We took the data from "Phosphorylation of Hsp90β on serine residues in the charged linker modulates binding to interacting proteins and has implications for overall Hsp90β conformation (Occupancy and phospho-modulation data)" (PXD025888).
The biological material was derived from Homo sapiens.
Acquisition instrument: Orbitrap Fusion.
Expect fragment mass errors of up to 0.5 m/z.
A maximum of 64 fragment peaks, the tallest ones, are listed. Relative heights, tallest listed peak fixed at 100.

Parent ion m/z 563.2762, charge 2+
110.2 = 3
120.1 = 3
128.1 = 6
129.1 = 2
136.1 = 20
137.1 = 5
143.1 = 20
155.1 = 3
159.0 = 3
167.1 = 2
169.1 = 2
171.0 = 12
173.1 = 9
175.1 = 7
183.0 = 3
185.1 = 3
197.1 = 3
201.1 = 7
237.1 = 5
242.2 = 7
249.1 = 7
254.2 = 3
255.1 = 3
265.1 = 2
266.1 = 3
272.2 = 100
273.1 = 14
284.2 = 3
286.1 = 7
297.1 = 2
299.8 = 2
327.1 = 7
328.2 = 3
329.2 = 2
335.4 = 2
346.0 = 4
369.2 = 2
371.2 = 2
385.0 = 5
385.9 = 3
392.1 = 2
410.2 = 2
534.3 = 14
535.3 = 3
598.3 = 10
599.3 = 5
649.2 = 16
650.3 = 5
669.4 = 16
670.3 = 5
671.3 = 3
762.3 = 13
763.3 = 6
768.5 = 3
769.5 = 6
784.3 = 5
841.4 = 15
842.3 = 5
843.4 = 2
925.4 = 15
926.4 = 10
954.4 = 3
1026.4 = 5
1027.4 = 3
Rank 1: VTYIDYEGR[Label:13C(6)15N(4)]
Confidence: 0.99
Mass error: +0.1 ppm | Explained intensity: 30% | Bond coverage: 8 of 8 | Protein match: Cleavage and polyadenylation specificity factor subunit 2 (CPSF2, Q9P2I0) | Position in protein: 535-543 | Protein's organism: Homo sapiens | Measured neutral mass: 1124.538 Da
Identified fragments:
136.1  immonium Y
167.1  y1-H2O
173.1  a2
183.0  b2-H2O
185.1  y1
201.1  b2
242.2  y2
371.2  y3
534.3  y4
535.3  y4 isotope
649.2  y5
650.3  y5 isotope
762.3  y6
763.3  y6 isotope
925.4  y7
926.4  y7 isotope
1026.4  y8
1027.4  y8 isotope